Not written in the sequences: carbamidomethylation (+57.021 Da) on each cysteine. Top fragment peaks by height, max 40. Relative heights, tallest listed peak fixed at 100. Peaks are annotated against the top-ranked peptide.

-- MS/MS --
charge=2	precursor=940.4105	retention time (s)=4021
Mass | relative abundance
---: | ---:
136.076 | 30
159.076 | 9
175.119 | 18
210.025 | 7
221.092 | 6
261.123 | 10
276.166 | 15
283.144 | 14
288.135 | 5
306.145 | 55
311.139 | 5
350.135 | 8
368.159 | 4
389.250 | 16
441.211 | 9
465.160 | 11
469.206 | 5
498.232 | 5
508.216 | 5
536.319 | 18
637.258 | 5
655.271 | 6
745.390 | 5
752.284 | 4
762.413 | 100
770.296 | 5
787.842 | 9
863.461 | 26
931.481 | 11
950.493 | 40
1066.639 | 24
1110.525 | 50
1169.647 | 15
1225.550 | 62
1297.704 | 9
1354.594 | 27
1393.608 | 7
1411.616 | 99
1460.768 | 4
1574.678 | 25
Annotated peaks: 136.076: imm(Y); 159.076: b2; 175.119: y1; 221.092: internal-YG; 276.166: y2; 283.144: internal-FY-CO; 288.135: b3-H2O; 306.145: b3; 311.139: internal-FY; 350.135: internal-YGE; 368.159: internal-GFY; 389.250: y3; 441.211: a4; 465.160: internal-YGEN[Deamidated]; 469.206: b4; 508.216: b5-H2O; 536.319: y4; 637.258: b6-H2O; 655.271: b6; 745.390: y6-NH3; 752.284: b7-H2O; 762.413: y6; 770.296: b7; 787.842: y13 2+; 863.461: y7; 950.493: y8; 1110.525: y9; 1225.550: y10; 1354.594: y11; 1393.608: y12-H2O; 1411.616: y12; 1574.678: y13
Putative peptide: TGFYGEN[Deamidated]CSTPEFLTR (confidence 99%)
Mods: deamidation on N7
Formula: C82H118N20O29S
Bond coverage: 13 of 15
From protein: Prostaglandin G/H synthase 2 (PTGS2, P35354)

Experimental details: Species of origin: Homo sapiens. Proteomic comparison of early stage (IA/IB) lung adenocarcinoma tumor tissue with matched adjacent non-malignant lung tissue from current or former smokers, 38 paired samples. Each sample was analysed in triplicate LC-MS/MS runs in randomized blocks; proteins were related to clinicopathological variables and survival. Sample details: material: lung tissue; clinical group: lung adenocarcinoma tumor; method: nanoLC-MS/MS, Q Exactive Plus, data-dependent, label-free. Enzyme: trypsin. Fragmentation = HCD.